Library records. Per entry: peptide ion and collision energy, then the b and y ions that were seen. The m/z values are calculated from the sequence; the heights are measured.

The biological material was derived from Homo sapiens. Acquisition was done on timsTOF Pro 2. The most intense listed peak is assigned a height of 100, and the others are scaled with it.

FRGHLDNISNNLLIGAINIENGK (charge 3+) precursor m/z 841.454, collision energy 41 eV
318.177	73	y3
447.220	45	y4
477.251	47	b8(2+)
498.257	26	b4
514.790	46	y10(2+)
520.767	55	b9(2+)
560.304	38	y5
577.789	61	b10(2+)
634.810	65	b11(2+)
674.347	27	y6
691.352	100	b12(2+)
726.368	64	b6
747.894	53	b13(2+)
787.431	22	y7
804.436	81	b14(2+)
832.947	40	b15(2+)
840.411	51	b7
841.975	31	y16(2+)
858.468	23	y8
868.466	33	b16(2+)
915.489	64	y9
953.495	20	b8
1028.573	92	y10
1040.527	18	b9
1141.658	30	y11
1154.570	15	b10
1254.742	15	y12
1268.613	29	b11
1368.785	14	y13
1494.781	37	b13

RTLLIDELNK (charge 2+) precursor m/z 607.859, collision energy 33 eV
374.240	39	y3
484.324	46	b4
503.282	11	y4
597.408	96	b5
712.435	100	b6
731.393	53	y6
841.478	72	b7
954.562	27	b8
1068.605	38	b9

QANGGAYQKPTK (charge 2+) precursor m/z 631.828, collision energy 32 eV
601.367	47	y5
764.430	73	y6
892.489	68	y8
949.510	34	y9
1063.553	45	y10
1134.590	100	y11

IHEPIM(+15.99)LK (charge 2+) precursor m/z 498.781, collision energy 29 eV
380.193	91	b3
590.330	55	b5
617.369	97	y5
737.365	94	b6
746.412	100	y6
883.471	28	y7

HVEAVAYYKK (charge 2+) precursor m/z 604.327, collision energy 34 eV
237.135	100	b2
275.208	47	y2
437.214	49	b4
438.271	17	y3
536.283	33	b5
601.334	64	y4
607.320	41	b6
672.372	36	y5
770.383	41	b7
842.477	26	y7
933.446	26	b8
971.520	43	y8
1061.542	31	b9
1070.588	27	y9

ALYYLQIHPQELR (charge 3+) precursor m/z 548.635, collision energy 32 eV
288.203	37	y2
390.212	63	y6(2+)
501.774	45	b8(2+)
510.783	65	y8(2+)
567.325	32	y9(2+)
624.339	37	b5
642.357	93	y5
648.857	100	y10(2+)
730.388	64	y11(2+)
779.416	70	y6
892.500	74	y7
1020.559	35	y8

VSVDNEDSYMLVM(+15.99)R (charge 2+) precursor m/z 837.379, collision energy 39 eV
286.176	50	b3
401.203	100	b4
421.223	100	y3
515.246	49	b5
534.307	89	y4
644.289	71	b6
665.347	80	y5
828.411	59	y6
915.443	78	y7
1030.470	55	y8
1140.451	8	b10
1159.512	71	y9
1273.555	64	y10
1388.582	91	y11
1487.651	66	y12

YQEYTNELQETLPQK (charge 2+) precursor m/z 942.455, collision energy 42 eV
292.129	100	b2
372.224	97	y3
421.172	34	b3
584.235	53	b4
586.356	27	y5
715.398	68	y6
799.326	65	b6
843.457	61	y7
928.368	23	b7
956.541	6	y8
1085.584	83	y9
1199.627	55	y10
1298.554	28	b10
1300.674	40	y11
1399.601	47	b11
1463.738	46	y12
1592.780	60	y13

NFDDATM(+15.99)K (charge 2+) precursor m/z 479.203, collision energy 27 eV
492.173	100	b4
563.210	59	b5
581.260	33	y5
696.287	21	y6
843.355	82	y7